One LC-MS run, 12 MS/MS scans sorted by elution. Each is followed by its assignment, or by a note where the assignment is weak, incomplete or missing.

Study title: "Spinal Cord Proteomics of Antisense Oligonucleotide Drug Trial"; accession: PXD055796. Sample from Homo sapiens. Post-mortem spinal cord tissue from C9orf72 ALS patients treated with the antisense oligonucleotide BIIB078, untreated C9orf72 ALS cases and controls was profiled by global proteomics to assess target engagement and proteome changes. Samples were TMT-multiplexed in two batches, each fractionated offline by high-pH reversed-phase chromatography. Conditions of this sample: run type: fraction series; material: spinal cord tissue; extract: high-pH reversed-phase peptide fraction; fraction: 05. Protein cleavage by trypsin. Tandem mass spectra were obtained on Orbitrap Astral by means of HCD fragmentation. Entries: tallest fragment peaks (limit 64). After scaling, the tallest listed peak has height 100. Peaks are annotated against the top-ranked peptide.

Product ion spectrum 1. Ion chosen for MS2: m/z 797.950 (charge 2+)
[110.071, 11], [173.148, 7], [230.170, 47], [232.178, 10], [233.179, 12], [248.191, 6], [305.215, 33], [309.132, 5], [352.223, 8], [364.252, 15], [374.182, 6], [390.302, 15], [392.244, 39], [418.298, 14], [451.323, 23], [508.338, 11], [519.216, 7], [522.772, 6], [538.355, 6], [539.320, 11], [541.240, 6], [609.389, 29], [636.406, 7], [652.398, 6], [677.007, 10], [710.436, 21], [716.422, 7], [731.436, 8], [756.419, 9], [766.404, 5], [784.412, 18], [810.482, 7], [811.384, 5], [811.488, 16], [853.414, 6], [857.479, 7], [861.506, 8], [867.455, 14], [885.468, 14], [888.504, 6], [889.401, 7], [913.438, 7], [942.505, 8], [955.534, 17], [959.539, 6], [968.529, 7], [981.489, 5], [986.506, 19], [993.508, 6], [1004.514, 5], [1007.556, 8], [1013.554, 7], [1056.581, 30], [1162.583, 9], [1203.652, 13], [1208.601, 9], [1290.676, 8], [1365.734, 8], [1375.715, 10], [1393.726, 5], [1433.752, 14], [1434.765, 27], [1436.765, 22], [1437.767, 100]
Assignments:
| m/z | ion |
|---|---|
| 451.323 | y_1 |
| 508.338 | y_2 |
| 609.389 | y_3 |
| 710.436 | y_4 |
| 811.488 | y_5 |
| 955.534 | y_7 |
| 1056.581 | y_8 |
| 1203.652 | y_9 |
| 392.244 | b_1 |
| 539.320 | b_2 |
| 784.412 | b_5 |
| 885.468 | b_6 |
| 986.506 | b_7 |
| 766.404 | b_5-H2O |
| 867.455 | b_6-H2O |
| 364.252 | a_1 |
| 756.419 | a_5 |
| 305.215 | cleaved tag |
ID: [+304.2071]-SFTGSTTTGK[+304.2071] (99%)
From protein: Succinate-semialdehyde dehydrogenase, mitochondrial (ALDH5A1, P51649)
Location: 281-290

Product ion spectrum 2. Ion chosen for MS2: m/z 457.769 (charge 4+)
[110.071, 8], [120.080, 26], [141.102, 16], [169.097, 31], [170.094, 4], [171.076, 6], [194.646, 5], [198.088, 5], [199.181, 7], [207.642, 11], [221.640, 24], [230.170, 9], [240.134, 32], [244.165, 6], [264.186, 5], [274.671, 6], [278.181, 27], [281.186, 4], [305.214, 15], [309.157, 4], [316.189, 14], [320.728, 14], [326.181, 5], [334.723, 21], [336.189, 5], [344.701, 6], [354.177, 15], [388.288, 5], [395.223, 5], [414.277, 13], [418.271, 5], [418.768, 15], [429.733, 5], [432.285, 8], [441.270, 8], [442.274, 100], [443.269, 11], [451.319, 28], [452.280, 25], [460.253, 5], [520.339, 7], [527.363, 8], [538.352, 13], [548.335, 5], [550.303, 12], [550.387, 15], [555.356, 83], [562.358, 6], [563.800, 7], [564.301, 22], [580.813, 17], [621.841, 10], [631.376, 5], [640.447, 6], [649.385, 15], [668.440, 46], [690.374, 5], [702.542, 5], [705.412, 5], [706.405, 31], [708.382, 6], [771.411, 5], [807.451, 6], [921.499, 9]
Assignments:
| m/z | ion |
|---|---|
| 451.319 | y_1 |
| 538.352 | y_2 |
| 649.385 | y_3 |
| 706.405 | y_4 |
| 807.451 | y_5 |
| 921.499 | y_6 |
| 580.813 | y_9²⁺ |
| 442.274 | b_1 |
| 221.640 | b_1²⁺ |
| 555.356 | b_2 |
| 278.181 | b_2²⁺ |
| 668.440 | b_3 |
| 334.723 | b_3²⁺ |
| 418.768 | b_5²⁺ |
| 520.339 | y_2-H2O |
| 631.376 | y_3-H2O |
| 316.189 | y_3-H2O²⁺ |
| 344.701 | y_4-H2O²⁺ |
| 395.223 | y_5-H2O²⁺ |
| 414.277 | a_1 |
| 527.363 | a_2 |
| 640.447 | a_3 |
| 141.102 | int PA-CO |
| 169.097 | int PA |
| 240.134 | int PAA |
| 354.177 | int PAAN |
| 110.071 | immonium H |
| 305.214 | cleaved tag |
ID: [+304.2071]-HLIPAANTGE[-18.0106]SK[+304.2071] (80%); else [+304.2071]-HLIPAANTGES[-18.0106]K[+304.2071] (5%); else another sequence or form (15%)
From protein: 14-3-3 protein epsilon (YWHAE, P62258)
Location: 107-118

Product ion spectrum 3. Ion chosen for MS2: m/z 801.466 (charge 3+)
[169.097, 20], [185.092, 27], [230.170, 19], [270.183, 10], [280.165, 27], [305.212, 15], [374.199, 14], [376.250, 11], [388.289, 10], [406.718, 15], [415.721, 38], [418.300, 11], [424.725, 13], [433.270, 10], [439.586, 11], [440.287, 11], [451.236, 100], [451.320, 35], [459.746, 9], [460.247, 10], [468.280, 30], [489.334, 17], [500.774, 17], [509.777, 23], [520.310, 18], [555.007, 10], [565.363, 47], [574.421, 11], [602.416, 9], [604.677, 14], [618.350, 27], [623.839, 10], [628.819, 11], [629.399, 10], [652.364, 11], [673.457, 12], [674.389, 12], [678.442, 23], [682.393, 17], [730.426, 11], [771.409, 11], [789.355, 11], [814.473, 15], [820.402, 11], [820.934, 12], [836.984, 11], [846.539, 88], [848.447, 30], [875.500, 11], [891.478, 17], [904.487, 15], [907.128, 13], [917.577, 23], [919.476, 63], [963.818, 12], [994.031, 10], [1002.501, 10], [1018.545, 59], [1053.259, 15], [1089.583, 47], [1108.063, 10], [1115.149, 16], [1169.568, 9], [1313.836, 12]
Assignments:
| m/z | ion |
|---|---|
| 451.320 | y_1 |
| 565.363 | y_2 |
| 678.442 | y_3 |
| 846.539 | y_5 |
| 917.577 | y_6 |
| 1313.836 | y_10 |
| 433.270 | b_1 |
| 618.350 | b_3 |
| 848.447 | b_5 |
| 919.476 | b_6 |
| 1018.545 | b_7 |
| 1089.583 | b_8 |
| 891.478 | a_6 |
| 468.280 | int PSLVA |
| 305.212 | cleaved tag |
ID: [+304.2071]-QGQETAVAPSLVAPALNK[+304.2071] (99%)
From protein: Microtubule-associated protein RP/EB family member 1 (MAPRE1, Q15691)
Location: 131-148

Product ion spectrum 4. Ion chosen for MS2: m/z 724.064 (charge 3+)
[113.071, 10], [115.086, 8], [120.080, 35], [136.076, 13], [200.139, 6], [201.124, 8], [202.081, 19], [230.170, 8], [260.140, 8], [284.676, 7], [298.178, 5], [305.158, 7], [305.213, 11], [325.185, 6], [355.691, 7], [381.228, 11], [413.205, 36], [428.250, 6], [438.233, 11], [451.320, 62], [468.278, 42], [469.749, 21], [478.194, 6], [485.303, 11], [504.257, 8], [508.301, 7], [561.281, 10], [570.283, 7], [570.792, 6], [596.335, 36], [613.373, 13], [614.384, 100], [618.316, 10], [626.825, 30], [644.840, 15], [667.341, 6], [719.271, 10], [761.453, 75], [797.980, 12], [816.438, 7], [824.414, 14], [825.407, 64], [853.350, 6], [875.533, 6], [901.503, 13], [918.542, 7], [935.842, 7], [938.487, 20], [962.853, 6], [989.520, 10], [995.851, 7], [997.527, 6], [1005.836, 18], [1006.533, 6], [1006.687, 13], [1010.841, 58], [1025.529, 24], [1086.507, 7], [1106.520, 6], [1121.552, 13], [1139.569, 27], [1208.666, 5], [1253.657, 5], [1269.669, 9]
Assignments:
| m/z | ion |
|---|---|
| 451.320 | y_1 |
| 614.384 | y_2 |
| 761.453 | y_3 |
| 381.228 | y_3²⁺ |
| 468.278 | b_1 |
| 596.335 | b_2 |
| 825.407 | b_4 |
| 938.487 | b_5 |
| 1025.529 | b_6 |
| 997.527 | a_6 |
| 201.124 | int LS |
| 120.080 | immonium F |
| 136.076 | immonium Y |
| 305.213 | cleaved tag |
ID: [+304.2071]-YQNDLSN[+0.9840]LRFYK[+304.2071] (50%); else [+304.2071]-YQNDLSNLRFYK[+304.2071] picked at isotope +1 (40%)
From protein: Opioid growth factor receptor-like protein 1 (OGFRL1, Q5TC84)
Location: 114-125

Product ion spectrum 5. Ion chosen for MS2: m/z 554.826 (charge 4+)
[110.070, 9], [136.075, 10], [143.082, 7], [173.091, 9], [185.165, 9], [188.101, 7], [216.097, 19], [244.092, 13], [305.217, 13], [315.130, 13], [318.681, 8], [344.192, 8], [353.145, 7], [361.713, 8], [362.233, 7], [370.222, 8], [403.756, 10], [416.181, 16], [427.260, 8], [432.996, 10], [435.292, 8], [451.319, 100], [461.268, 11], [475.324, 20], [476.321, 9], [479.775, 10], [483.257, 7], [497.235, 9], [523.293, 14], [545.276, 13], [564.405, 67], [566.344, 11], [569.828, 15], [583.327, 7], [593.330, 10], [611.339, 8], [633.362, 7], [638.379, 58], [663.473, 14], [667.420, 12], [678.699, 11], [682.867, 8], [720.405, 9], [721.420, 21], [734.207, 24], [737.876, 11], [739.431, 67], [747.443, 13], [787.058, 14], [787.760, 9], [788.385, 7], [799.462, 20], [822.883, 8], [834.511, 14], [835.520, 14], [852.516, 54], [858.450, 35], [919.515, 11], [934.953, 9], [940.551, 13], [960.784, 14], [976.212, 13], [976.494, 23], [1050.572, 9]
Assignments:
| m/z | ion |
|---|---|
| 451.319 | y_1 |
| 564.405 | y_2 |
| 663.473 | y_3 |
| 835.520 | y_5 |
| 362.233 | b_1 |
| 475.324 | b_2 |
| 638.379 | b_3 |
| 739.431 | b_4 |
| 852.516 | b_5 |
| 566.344 | y_9-H2O²⁺ |
| 919.515 | y_15-NH3²⁺ |
| 721.420 | b_4-H2O |
| 834.511 | b_5-H2O |
| 1050.572 | b_7-NH3 |
| 143.082 | int AA |
| 173.091 | int AT |
| 188.101 | int SQ-CO |
| 216.097 | int SQ |
| 244.092 | int AGD |
| 315.130 | int AAGD |
| 136.075 | immonium Y |
| 305.217 | cleaved tag |
ID: [+304.2071]-GIYTISQATAAGDVIK[+304.2071] (99%)
From protein: Cytochrome b-c1 complex subunit 2, mitochondrial (UQCRC2, P22695)
Location: 337-352

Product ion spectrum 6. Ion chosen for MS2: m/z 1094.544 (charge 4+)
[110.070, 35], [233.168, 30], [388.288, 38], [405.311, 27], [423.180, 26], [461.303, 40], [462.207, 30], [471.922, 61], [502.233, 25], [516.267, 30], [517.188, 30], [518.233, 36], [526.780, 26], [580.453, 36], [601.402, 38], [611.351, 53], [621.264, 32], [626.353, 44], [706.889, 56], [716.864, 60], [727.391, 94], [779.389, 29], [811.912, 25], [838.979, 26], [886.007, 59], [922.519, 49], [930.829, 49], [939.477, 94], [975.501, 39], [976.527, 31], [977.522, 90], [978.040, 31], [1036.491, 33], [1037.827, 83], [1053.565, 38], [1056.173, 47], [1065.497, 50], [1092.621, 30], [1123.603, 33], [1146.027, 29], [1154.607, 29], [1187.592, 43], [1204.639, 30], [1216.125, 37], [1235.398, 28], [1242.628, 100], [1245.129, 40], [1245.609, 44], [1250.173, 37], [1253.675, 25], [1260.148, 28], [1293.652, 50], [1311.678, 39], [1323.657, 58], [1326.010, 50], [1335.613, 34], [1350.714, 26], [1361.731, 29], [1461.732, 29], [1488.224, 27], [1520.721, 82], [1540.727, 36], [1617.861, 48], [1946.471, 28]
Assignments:
| m/z | ion |
|---|---|
| 611.351 | y_2 |
| 1242.628 | y_7 |
| 1187.592 | y_14²⁺ |
| 1488.224 | y_19²⁺ |
| 626.353 | b_3 |
| 727.391 | b_4 |
| 939.477 | b_6 |
| 1311.678 | b_10 |
| 977.522 | y_11-NH3²⁺ |
| 1293.652 | b_10-H2O |
| 1540.727 | b_12-H2O |
| 601.402 | int APK[+304.2071] |
ID: [+304.2071]-TGYTPDITGTSC[+57.0215]VDLNEC[+57.0215]NQAPK[+304.2071]PC[+57.0215]NFIC[+57.0215]K[+304.2071] picked at isotope +2 (85%); else another sequence or form (15%)
From protein: Fibrillin-1 (FBN1, P35555)
Location: 2431-2460

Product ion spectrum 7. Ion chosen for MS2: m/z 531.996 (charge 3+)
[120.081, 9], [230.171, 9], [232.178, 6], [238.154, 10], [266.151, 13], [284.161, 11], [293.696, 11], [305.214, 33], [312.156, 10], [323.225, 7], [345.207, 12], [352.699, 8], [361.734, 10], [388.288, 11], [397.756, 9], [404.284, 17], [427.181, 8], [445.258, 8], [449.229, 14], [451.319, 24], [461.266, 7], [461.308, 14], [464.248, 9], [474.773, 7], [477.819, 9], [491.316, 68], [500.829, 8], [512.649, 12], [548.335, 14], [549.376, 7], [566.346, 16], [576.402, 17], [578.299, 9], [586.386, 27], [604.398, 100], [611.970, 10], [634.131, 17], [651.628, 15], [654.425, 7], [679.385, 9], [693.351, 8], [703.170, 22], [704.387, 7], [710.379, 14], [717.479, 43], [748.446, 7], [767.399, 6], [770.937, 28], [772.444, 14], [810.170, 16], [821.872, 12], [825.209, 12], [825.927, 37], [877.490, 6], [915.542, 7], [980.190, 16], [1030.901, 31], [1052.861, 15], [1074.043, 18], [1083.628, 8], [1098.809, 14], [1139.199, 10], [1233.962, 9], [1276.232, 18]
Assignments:
| m/z | ion |
|---|---|
| 451.319 | y_1 |
| 566.346 | y_2 |
| 748.446 | y_4 |
| 877.490 | y_5 |
| 404.284 | b_1 |
| 491.316 | b_2 |
| 604.398 | b_3 |
| 717.479 | b_4 |
| 915.542 | b_6 |
| 548.335 | y_2-H2O |
| 586.386 | b_3-H2O |
| 576.402 | a_3 |
| 312.156 | int LES[-18.0106] |
| 427.181 | int ES[-18.0106]LD |
| 305.214 | cleaved tag |
ID: [+304.2071]-VSILES[-18.0106]LDK[+304.2071] (65%); else [+304.2071]-VSILESLD[-18.0106]K[+304.2071] (10%); else [+304.2071]-VSILE[-18.0106]SLDK[+304.2071] (10%)
From protein: cAMP-dependent protein kinase type I-alpha regulatory subunit (PRKAR1A, P10644)
Location: 253-261

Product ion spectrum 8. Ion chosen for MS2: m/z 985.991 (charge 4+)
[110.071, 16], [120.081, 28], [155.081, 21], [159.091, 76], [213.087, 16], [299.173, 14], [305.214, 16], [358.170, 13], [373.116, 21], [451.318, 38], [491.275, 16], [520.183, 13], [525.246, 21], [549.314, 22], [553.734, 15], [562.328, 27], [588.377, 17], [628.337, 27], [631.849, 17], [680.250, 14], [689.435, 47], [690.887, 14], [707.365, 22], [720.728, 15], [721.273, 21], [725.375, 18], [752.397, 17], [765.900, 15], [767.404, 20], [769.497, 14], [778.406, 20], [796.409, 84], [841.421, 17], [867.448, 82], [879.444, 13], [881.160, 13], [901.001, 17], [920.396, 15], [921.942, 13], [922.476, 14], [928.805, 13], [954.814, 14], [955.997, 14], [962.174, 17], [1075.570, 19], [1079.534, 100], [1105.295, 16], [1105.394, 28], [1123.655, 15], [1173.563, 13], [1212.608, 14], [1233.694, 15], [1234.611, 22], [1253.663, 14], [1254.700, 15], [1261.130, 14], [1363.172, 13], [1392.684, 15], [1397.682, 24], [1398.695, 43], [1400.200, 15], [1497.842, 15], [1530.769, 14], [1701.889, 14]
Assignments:
| m/z | ion |
|---|---|
| 451.318 | y_1 |
| 588.377 | y_2 |
| 1123.655 | y_7 |
| 562.328 | y_7²⁺ |
| 1497.842 | y_10 |
| 901.001 | y_13²⁺ |
| 1212.608 | y_18²⁺ |
| 1261.130 | y_19²⁺ |
| 491.275 | b_2 |
| 725.375 | b_4 |
| 796.409 | b_5 |
| 867.448 | b_6 |
| 1079.534 | b_8 |
| 1233.694 | y_8-H2O |
| 690.887 | y_9-H2O²⁺ |
| 707.365 | b_4-H2O |
| 778.406 | b_5-H2O |
| 155.081 | int PG |
| 213.087 | int PD |
| 358.170 | int NSGV |
| 373.116 | int PDC[+57.0215] |
| 520.183 | int PDC[+57.0215]F |
| 110.071 | immonium H |
| 120.081 | immonium F |
| 159.091 | immonium W |
| 305.214 | cleaved tag |
ID: [+304.2071]-GEFSAAPDPGWPDC[+57.0215]FNSGVFVFQPSLHTHK[+304.2071] picked at isotope +1 (90%)
From protein: Glycogenin-2 (GYG2, O15488)
Location: 151-180

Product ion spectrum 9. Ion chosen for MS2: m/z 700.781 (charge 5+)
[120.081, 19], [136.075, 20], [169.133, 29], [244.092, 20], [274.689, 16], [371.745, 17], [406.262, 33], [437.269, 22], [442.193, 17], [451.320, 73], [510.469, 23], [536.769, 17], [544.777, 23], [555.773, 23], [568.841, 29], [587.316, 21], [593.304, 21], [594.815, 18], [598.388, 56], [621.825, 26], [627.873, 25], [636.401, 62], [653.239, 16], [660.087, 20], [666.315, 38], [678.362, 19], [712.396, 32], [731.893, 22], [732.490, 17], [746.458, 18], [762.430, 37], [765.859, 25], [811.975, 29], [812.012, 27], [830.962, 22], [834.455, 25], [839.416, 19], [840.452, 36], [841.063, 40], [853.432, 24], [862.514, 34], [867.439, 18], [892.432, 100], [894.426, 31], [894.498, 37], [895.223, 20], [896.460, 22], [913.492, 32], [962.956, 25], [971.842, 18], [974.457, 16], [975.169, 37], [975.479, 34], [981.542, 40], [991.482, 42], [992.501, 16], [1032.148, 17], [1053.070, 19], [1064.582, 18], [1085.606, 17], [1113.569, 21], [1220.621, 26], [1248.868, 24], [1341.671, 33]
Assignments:
| m/z | ion |
|---|---|
| 666.315 | y_5 |
| 894.426 | y_7 |
| 991.482 | y_8 |
| 712.396 | y_9²⁺ |
| 840.452 | y_20³⁺ |
| 636.401 | b_3 |
| 974.457 | y_8-NH3 |
| 746.458 | b_4-H2O |
| 120.081 | immonium F |
ID: [+304.2071]-FAIQTDPNSNDGLVTVVK[+304.2071]PIDFETNR picked at isotope +1 (60%); else another sequence or form (40%)

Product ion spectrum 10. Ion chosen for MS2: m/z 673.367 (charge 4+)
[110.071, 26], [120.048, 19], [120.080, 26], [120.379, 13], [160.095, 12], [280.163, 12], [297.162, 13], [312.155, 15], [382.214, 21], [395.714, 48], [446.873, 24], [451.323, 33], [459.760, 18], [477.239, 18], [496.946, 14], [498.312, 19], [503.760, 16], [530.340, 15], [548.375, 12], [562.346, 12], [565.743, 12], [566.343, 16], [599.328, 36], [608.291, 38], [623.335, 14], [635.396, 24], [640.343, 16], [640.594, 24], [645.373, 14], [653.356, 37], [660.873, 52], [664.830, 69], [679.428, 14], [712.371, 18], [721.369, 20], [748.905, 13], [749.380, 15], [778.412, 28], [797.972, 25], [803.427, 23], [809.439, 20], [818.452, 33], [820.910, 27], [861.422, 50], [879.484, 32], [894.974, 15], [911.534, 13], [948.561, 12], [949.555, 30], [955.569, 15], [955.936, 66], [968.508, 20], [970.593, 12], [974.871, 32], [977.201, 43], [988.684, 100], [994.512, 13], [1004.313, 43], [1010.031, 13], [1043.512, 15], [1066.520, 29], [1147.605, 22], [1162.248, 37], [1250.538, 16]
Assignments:
| m/z | ion |
|---|---|
| 451.323 | y_1 |
| 566.343 | y_2 |
| 679.428 | y_3 |
| 653.356 | b_3 |
| 395.714 | b_4²⁺ |
| 477.239 | b_5²⁺ |
| 608.291 | b_7²⁺ |
| 664.830 | b_8²⁺ |
| 721.369 | b_9²⁺ |
| 1010.031 | y_14-H2O²⁺ |
| 712.371 | b_9-H2O²⁺ |
| 110.071 | immonium H |
| 120.080 | immonium F |
ID: [+304.2071]-AYNHYFDLIIINDNLDK[+304.2071] picked at isotope +1 (95%)
From protein: Protein PALS2 (PALS2, Q9NZW5)
Location: 499-515

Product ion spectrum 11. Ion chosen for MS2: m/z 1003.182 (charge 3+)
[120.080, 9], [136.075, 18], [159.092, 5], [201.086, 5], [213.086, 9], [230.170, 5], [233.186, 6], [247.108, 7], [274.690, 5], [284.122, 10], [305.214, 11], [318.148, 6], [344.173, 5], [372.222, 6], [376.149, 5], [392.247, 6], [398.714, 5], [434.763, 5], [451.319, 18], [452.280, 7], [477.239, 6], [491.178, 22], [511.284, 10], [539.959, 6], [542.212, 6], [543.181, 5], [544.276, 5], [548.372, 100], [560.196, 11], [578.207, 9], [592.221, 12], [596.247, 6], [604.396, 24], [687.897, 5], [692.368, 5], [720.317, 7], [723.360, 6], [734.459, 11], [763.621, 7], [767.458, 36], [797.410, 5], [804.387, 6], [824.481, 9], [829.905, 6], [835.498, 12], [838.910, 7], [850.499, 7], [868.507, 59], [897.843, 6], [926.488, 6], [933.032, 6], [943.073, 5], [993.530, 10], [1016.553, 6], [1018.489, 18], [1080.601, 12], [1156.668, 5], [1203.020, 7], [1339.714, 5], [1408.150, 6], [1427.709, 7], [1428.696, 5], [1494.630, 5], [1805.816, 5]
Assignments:
| m/z | ion |
|---|---|
| 451.319 | y_1 |
| 548.372 | y_2 |
| 274.690 | y_2²⁺ |
| 734.459 | y_3 |
| 835.498 | y_4 |
| 392.247 | b_1 |
| 604.396 | b_3 |
| 767.458 | b_4 |
| 868.507 | b_5 |
| 1080.601 | b_7 |
| 850.499 | b_5-H2O |
| 1427.709 | b_10-H2O |
| 213.086 | int PD |
| 376.149 | int PDY |
| 491.178 | int PDYD |
| 578.207 | int PDYDS |
| 120.080 | immonium F |
| 136.075 | immonium Y |
| 159.092 | immonium W |
| 305.214 | cleaved tag |
ID: [+304.2071]-SLVYTPDYDSFTLDSYTWPK[+304.2071] picked at isotope +1 (90%)
From protein: NADP-dependent malic enzyme, mitochondrial (ME3, Q16798)
Location: 577-596

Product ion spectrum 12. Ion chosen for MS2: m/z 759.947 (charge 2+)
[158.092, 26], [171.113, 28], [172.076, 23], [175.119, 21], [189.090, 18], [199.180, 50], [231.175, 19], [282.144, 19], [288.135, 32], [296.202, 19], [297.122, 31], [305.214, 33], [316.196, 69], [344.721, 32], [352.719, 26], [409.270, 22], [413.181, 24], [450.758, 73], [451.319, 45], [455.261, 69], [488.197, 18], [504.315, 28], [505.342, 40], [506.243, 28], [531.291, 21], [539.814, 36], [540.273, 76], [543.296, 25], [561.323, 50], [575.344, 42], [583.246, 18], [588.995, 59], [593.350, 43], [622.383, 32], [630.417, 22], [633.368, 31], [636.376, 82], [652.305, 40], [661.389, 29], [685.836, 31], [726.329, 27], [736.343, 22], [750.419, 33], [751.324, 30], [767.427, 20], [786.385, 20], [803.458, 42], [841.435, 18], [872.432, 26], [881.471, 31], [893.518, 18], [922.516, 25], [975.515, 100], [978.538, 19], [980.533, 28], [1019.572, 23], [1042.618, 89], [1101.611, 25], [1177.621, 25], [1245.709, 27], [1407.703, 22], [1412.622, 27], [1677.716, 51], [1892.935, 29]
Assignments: no ion series assigned
ID: unassigned